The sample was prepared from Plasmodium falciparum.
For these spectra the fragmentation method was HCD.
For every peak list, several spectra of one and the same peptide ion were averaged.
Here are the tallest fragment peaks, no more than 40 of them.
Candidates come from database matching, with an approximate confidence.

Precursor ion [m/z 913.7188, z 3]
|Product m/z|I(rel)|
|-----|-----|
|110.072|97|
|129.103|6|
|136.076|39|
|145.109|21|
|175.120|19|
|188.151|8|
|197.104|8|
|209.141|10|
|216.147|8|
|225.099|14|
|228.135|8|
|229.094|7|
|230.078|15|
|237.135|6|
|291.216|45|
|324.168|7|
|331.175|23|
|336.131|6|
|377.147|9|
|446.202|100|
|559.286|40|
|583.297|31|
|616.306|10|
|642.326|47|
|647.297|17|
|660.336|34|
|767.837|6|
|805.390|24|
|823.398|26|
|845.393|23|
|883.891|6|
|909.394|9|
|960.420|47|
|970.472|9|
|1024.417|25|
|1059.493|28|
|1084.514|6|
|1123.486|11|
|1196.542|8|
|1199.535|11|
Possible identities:
* (+144.10)-ADDLTYFNDESHVDFDQM(+15.99)NM(+15.99)R | confident
Calculated mass: 2738.1346 Da
Matched intensity: 75%
Bond coverage: 11 of 20
Species: Plasmodium falciparum
Peaks accounted for:
imm. H 110.072
imm. Y 136.076
cleaved tag 145.109
y1 175.120
a1 188.151
internal-SH-CO 197.104
internal-HV-CO 209.141
b1 216.147
internal-SH 225.099
internal-ND 230.078
internal-HV 237.135
internal-SHV 324.168
b2 331.175
internal-FND 377.147
b3 446.202
b4 559.286
b5-H2O 642.326
y5-CH4SO 647.297
b5 660.336
b12-H2O(2+) 767.837
b6-H2O 805.390
b6 823.398
b14(2+) 883.891
y7-CH4SO 909.394
b7 970.472
y8-CH4SO 1024.417
b8 1084.514
y9-CH4SO 1123.486
b9 1199.535